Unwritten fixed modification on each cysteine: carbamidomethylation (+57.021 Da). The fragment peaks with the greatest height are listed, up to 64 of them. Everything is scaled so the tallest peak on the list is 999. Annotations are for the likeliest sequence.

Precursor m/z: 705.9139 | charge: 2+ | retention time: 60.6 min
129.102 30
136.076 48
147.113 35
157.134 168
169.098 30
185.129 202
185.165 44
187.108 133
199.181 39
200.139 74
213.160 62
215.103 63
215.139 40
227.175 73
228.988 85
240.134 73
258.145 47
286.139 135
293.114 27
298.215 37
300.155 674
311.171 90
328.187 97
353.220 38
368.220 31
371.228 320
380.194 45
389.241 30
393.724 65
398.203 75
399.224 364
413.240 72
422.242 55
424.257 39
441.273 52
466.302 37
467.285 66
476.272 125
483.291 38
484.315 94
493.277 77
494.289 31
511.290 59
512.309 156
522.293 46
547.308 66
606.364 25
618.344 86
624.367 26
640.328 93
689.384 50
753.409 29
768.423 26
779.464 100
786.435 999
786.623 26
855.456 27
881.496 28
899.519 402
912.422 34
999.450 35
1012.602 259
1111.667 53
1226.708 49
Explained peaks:
147.11,y1 +K
389.24,y3 +LE
476.27,y4 +S
547.31,y5 +A
618.34,y6 +A
689.38,y7 +A
786.44,y8 +P
393.72,y8²⁺
899.52,y9 +L
1012.60,y10 +I
1111.67,y11 +V
1226.71,y12 +D
185.13,b2 +LA
300.16,b3 +D
399.22,b4 +V
512.31,b5 +I
129.10,y1-H2O
258.15,y2-H2O
371.23,y3-H2O
768.42,y8-H2O
157.13,a2
484.32,a5
169.10,internal PA
185.17,internal VI-CO
187.11,internal DV-CO
199.18,internal IL-CO
213.16,internal VI
215.10,internal DV
227.18,internal IL
240.13,internal PAA
286.14,internal ADV
311.17,internal PAAA
328.19,internal DVI
353.22,internal LPAA
398.20,internal PAAAS
441.27,internal DVIL
511.29,internal PAAASL
Assignment: LADVILPAAASLEK
Confidence in the match: 99%
Alternative assignments: none
Modified residues: none | Molecular formula: C64H111N15O20 | Theoretical neutral mass: 1409.8130 Da | Matched intensity: 81% | Cleavages seen: 11 of 13 | Residues whose order the peaks leave open: L1-A2, L12-E13

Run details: The sample: organism: Metallosphaera javensis; material: whole cells; treatment: none (host monoculture). Digestion: trypsin. Instrument = Orbitrap Exploris 480; fragmentation = HCD.